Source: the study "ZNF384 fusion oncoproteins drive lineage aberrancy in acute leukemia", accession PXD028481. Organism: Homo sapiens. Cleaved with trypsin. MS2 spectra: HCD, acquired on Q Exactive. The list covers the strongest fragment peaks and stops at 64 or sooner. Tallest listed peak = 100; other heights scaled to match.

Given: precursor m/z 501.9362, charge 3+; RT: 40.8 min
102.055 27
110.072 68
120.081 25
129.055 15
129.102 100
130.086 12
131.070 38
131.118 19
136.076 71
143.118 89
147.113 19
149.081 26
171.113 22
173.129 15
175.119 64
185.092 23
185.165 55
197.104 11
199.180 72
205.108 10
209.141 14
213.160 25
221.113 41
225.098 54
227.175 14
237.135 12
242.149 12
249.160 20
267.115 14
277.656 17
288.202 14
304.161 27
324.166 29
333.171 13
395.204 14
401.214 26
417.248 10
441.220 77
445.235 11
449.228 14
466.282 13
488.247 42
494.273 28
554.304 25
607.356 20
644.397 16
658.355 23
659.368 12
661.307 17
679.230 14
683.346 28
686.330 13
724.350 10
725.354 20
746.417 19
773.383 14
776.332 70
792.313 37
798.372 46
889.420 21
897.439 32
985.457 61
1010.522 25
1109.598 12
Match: GISHVIVDEIHER
Estimated probability: 0.99
Not ruled out: none
Chemical formula: C65H106N20O21
Monoisotopic mass: 1502.7841 Da
Share of listed intensity explained: 39%
Bonds covered: 10 of 12
Source protein: ATP-dependent RNA helicase A (DHX9, Q08211)
Neutral mass: 1502.787 Da
Order taken from the database: G1-I2, S3-H4
Identified fragments: 102.055 = imm(E), 110.072 = imm(H), 143.118 = a2, 171.113 = b2, 175.119 = y1, 221.113 = y3++, 277.656 = y4++, 304.161 = y2, 324.166 = internal SHV, 333.171 = y5-H2O++, 395.204 = b4, 441.220 = y3, 445.235 = y11+++, 449.228 = y7++, 494.273 = b5, 554.304 = y4, 607.356 = b6, 683.346 = y5, 798.372 = y6, 897.439 = y7, 1010.522 = y8, 1109.598 = y9